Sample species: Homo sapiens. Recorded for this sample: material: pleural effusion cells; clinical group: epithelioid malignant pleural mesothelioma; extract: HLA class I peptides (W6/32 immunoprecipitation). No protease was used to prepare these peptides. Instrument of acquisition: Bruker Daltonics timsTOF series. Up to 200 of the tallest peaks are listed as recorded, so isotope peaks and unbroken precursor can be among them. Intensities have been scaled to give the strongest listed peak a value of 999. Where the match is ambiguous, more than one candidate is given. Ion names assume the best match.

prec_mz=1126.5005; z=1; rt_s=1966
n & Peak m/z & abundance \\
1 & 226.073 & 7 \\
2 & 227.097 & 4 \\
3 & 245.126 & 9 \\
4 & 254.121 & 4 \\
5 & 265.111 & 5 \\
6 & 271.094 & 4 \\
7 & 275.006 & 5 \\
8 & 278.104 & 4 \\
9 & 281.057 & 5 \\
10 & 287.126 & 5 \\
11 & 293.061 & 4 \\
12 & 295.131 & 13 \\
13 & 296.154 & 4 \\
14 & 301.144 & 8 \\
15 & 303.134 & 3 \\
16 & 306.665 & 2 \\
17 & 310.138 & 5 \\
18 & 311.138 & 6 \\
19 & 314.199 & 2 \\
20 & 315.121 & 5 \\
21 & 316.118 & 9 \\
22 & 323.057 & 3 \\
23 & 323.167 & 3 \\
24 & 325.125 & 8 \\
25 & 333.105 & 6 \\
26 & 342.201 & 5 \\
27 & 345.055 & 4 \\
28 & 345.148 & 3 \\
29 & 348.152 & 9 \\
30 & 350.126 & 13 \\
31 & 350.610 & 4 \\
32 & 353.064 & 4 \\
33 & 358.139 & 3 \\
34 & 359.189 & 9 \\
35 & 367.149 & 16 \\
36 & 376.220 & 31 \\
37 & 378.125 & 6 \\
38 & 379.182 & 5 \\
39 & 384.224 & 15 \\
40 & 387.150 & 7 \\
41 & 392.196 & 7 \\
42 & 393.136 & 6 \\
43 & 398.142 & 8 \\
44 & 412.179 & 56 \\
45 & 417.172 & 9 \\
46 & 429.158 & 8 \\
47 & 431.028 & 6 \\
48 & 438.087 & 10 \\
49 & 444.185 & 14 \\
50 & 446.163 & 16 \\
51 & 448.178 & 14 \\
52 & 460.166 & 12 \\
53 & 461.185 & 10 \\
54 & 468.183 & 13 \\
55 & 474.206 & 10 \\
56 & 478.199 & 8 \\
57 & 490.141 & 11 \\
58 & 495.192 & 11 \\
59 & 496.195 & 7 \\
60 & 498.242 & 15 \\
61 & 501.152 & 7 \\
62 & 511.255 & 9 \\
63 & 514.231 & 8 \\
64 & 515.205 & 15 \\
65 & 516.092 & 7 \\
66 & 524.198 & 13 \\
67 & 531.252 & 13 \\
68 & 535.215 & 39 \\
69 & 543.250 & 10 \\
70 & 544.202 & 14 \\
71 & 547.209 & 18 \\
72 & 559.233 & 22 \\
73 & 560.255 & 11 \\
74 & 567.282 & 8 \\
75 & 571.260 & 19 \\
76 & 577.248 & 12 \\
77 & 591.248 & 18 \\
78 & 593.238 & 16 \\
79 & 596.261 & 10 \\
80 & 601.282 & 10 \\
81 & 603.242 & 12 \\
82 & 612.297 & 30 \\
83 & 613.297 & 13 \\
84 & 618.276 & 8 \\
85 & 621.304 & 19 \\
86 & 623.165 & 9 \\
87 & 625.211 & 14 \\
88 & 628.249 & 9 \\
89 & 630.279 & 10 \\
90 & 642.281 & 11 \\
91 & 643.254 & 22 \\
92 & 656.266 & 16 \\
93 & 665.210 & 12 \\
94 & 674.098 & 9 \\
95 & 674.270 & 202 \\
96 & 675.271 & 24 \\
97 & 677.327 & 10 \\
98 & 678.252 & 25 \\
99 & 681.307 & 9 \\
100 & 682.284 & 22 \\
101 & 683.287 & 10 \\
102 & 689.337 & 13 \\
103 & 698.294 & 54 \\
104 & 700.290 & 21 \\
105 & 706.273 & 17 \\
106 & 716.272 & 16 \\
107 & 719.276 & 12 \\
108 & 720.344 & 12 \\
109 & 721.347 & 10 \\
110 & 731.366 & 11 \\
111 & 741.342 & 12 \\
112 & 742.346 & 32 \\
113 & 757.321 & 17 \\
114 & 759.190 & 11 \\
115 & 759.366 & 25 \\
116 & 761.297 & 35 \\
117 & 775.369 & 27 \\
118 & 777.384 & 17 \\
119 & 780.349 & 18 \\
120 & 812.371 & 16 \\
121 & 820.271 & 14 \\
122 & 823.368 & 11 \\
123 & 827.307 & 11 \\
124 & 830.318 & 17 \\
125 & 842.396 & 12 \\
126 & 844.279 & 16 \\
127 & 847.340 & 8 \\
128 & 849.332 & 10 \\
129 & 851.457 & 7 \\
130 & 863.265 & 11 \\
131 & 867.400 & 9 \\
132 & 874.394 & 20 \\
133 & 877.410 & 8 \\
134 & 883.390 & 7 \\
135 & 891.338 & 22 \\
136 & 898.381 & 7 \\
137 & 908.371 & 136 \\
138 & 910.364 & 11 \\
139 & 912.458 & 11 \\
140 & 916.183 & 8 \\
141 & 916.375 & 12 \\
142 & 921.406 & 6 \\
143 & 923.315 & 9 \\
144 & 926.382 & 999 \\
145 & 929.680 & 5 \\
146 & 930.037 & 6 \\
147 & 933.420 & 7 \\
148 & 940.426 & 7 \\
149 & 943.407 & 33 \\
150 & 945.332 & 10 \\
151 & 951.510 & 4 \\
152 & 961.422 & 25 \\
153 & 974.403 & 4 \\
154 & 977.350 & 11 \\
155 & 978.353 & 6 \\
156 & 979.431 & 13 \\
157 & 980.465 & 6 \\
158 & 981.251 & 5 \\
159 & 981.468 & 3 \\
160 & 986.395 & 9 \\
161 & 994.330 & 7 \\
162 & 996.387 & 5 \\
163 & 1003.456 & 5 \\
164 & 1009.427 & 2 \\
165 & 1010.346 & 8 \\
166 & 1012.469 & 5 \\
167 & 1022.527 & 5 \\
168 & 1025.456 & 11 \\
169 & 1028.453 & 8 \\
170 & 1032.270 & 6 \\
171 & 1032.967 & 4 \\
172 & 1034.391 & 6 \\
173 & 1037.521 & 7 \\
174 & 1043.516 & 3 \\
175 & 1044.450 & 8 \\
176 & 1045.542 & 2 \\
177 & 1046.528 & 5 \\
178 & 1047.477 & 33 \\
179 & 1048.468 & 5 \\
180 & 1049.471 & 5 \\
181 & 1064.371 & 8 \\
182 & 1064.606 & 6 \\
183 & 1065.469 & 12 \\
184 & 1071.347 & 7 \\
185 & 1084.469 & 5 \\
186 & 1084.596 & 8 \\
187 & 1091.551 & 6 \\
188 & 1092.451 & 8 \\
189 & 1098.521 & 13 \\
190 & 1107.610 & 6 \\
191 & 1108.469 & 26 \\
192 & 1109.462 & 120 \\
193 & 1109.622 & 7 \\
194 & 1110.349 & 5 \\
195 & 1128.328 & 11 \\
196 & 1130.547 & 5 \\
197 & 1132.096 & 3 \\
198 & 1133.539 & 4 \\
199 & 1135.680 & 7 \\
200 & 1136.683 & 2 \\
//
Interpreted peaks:
ion	m/z
y4	515.205
y6	700.290
y8	926.382
y9	1025.456
b6	612.297
b7	759.366
b8	874.394
b9	961.422
y6-H2O	682.284
y8-H2O	908.371
b7-H2O	741.342
b7-NH3	742.346
b9-H2O	943.407
a7	731.366
a9	933.420
p-H2O	1108.469
p-NH3	1109.462
int PE	227.097
int PEGQ	412.179
int GQFD	448.178
int PEGQFD	674.270
b6 isotope	613.297
int PEGQFD isotope	675.271
y6-H2O isotope	683.287
Candidates, best first:
  TVPEGQFDSF (0.99)
PTMs: none | Elemental formula: C51H71N11O18 | Error: -4.1 ppm | Cleavages seen: 7 of 9 | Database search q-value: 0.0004 | Observed mass: 1125.493 Da | Order not shown by the fragments: P3-E4, G5-Q6